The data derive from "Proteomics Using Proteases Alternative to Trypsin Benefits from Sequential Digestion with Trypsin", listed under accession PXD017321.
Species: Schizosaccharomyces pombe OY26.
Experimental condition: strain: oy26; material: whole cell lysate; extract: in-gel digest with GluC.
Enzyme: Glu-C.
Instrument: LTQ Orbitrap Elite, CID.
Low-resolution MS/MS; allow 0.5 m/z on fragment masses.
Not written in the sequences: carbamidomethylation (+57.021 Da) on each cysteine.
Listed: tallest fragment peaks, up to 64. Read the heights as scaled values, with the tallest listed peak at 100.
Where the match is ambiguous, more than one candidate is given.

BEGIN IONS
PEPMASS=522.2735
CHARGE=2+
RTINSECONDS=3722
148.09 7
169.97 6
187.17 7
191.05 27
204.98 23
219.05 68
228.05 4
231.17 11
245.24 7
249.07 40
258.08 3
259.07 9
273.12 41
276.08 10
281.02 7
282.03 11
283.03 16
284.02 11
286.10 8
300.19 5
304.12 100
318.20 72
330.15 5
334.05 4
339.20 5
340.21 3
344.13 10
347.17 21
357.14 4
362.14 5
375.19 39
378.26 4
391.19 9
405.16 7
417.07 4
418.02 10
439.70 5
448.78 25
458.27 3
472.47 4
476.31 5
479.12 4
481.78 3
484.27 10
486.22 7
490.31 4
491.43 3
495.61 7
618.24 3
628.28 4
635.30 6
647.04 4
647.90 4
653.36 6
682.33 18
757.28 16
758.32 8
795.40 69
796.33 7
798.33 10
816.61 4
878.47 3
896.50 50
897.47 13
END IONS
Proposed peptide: KVYQYLTE (confident, 99%)
Precursor mass error: -1.0 ppm
Intensity explained: 32%
Cleavages seen: 5 of 7
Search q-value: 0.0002
Species: Schizosaccharomyces pombe
Neutral mass: 1042.532 Da
Fragment annotation: 795.40 (b6), 896.50 (b7), 249.07 (y2), 448.78 (b7(2+)), 682.33 (b5), 897.47 (b7 M+1), 231.17 (y2-H2O), 798.33 (y6-H2O), 344.13 (y3-H2O), 391.19 (b3), 148.09 (y1), 796.33 (b6 M+1), 635.30 (y5-H2O), 653.36 (y5), 362.14 (y3), 228.05 (b2), 878.47 (b7-H2O)